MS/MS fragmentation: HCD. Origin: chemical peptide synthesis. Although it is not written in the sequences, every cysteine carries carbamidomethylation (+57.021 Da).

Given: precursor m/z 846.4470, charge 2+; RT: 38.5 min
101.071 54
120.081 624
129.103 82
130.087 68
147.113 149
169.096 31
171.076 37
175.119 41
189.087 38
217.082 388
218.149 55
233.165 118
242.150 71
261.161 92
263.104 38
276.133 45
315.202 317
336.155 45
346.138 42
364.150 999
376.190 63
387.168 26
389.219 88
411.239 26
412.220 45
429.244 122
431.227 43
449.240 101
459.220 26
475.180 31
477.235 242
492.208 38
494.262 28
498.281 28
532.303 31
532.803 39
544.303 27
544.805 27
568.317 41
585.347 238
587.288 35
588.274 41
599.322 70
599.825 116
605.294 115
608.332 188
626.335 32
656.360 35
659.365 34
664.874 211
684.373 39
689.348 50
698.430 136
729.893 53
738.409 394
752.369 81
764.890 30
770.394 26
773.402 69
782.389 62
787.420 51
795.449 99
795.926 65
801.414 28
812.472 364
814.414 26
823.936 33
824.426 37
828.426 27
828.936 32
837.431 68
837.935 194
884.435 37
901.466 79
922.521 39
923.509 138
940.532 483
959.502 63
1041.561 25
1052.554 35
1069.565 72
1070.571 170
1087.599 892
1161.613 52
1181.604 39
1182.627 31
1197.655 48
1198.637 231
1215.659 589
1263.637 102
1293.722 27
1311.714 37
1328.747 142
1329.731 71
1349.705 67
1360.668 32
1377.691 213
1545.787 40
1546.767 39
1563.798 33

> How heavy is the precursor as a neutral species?
Result 1690.879 Da; calc: (m/z − 1.00728) × 2.

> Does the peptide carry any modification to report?
No.

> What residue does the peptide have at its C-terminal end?
Lysine [K].

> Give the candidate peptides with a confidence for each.
TDFLQFQNLRNPAK (99%)

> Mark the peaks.
- 147.113: y1
- 218.149: y2
- 315.202: y3
- 429.244: y4
- 585.347: y5
- 698.430: y6
- 812.472: y7
- 940.532: y8
- 1087.599: y9
- 544.303: y9++
- 1215.659: y10
- 608.332: y10++
- 1328.747: y11
- 664.874: y11++
- 738.409: y12++
- 795.926: y13++
- 217.082: b2
- 364.150: b3
- 477.235: b4
- 605.294: b5
- 1263.637: b10
- 1377.691: b11
- 689.348: b11++
- 1545.787: b13
- 773.402: b13++
- 129.103: y1-H2O
- 130.087: y1-NH3
- 412.220: y4-NH3
- 568.317: y5-NH3
- 795.449: y7-NH3
- 923.509: y8-NH3
- 1070.571: y9-NH3
- 1198.637: y10-NH3
- 599.825: y10-NH3++
- 1311.714: y11-NH3
- 656.360: y11-NH3++
- 729.893: y12-NH3++
- 346.138: b3-H2O
- 459.220: b4-H2O
- 587.288: b5-H2O
- 1360.668: b11-NH3
- 189.087: a2
- 336.155: a3
- 449.240: a4
- 837.935: prec-NH3++
- 169.096: internal PA
- 233.165: internal FL-CO
- 242.150: internal LQ
- 261.161: internal FL
- 263.104: internal DF
- 276.133: internal QF
- 389.219: internal FLQ
- 498.281: internal NLRN
- 101.071: imm(Q)
- 120.081: imm(F)
- 544.805: y9++ M+1